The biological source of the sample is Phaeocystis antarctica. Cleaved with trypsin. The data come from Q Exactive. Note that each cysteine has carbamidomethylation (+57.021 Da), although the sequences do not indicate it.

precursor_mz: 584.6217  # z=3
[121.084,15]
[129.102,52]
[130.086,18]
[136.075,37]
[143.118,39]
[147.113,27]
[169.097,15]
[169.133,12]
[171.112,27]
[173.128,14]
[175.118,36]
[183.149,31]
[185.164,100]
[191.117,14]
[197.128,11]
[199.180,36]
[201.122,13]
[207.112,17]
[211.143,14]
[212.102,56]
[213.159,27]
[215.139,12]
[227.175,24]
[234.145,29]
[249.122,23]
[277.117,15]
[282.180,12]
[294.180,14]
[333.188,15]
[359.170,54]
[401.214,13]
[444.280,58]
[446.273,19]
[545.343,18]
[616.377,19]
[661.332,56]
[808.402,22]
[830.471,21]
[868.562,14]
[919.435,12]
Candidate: VIPNFMNQFGCPLSK
Confidence in the match: good
Formula: C79H122N20O21S2
Backbone bonds with an ion: 6 of 14
Source protein: Peptidyl-prolyl cis-trans isomerase (PANT1444_LOCUS16962, A0A6T7TC19)
Protein positions: 80-94
Protein's organism: Phaeocystis antarctica
Precursor neutral mass: 1750.843 Da
Residues the ladder does not order: V1-I2, P3-Q8, G10-C11, P12-L13
Peak identities:
185.16,a2
444.28,y4
661.33,y6
359.17,int. PNF
129.10,y1-H2O
234.15,y2
147.11,y1
213.16,b2
808.40,y7
130.09,y1-NH3
919.44,y8-NH3